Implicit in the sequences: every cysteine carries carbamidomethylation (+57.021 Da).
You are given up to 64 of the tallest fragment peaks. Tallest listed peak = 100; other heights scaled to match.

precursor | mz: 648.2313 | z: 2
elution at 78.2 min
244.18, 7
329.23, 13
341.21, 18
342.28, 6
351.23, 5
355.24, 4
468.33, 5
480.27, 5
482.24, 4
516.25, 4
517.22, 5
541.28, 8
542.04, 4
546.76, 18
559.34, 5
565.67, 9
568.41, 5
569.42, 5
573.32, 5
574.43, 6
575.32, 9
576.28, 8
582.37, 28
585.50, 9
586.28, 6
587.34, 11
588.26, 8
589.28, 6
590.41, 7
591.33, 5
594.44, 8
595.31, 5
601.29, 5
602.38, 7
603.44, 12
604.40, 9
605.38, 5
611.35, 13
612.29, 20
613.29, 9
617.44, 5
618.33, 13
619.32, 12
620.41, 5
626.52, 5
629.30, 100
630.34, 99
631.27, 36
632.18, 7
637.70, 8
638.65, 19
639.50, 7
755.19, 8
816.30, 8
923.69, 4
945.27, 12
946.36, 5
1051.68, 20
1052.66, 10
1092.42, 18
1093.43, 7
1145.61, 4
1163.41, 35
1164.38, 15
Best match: M(+15.99)TEYDCEFAN (confidence 0.80)
Observed mass: 1294.448 Da
Identified fragments:
244.18, 7 "n/a"
329.23, 13 "n/a"
341.21, 18 "n/a"
342.28, 6 "n/a"
351.23, 5 "y3"
355.24, 4 "n/a"
468.33, 5 "n/a"
480.27, 5 "y4"
482.24, 4 "n/a"
516.25, 4 "n/a"
517.22, 5 "n/a"
541.28, 8 "b4"
542.04, 4 "n/a"
546.76, 18 "n/a"
559.34, 5 "n/a"
565.67, 9 "n/a"
568.41, 5 "n/a"
569.42, 5 "n/a"
573.32, 5 "n/a"
574.43, 6 "n/a"
575.32, 9 "n/a"
576.28, 8 "n/a"
582.37, 28 "n/a"
585.50, 9 "n/a"
586.28, 6 "n/a"
587.34, 11 "n/a"
588.26, 8 "n/a"
589.28, 6 "n/a"
590.41, 7 "n/a"
591.33, 5 "n/a"
594.44, 8 "n/a"
595.31, 5 "n/a"
601.29, 5 "n/a"
602.38, 7 "n/a"
603.44, 12 "n/a"
604.40, 9 "n/a"
605.38, 5 "n/a"
611.35, 13 "n/a"
612.29, 20 "n/a"
613.29, 9 "n/a"
617.44, 5 "n/a"
618.33, 13 "n/a"
619.32, 12 "n/a"
620.41, 5 "n/a"
626.52, 5 "n/a"
629.30, 100 "n/a"
630.34, 99 "n/a"
631.27, 36 "n/a"
632.18, 7 "n/a"
637.70, 8 "n/a"
638.65, 19 "n/a"
639.50, 7 "n/a"
755.19, 8 "y6"
816.30, 8 "b6"
923.69, 4 "n/a"
945.27, 12 "b7"
946.36, 5 "b7 13C"
1051.68, 20 "n/a"
1052.66, 10 "n/a"
1092.42, 18 "b8"
1093.43, 7 "b8 13C"
1145.61, 4 "n/a"
1163.41, 35 "b9"
1164.38, 15 "b9 13C"

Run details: Taxonomy: Homo sapiens. Experimental condition: material: carotid atherosclerotic plaque tissue; clinical group: carotid atherosclerosis; method: SDS-PAGE in-gel tryptic digest, label-free LC-MS/MS; fraction: gel band 21. For digestion, trypsin was used. These are CID spectra. Fragment m/z values are accurate only to about 0.5.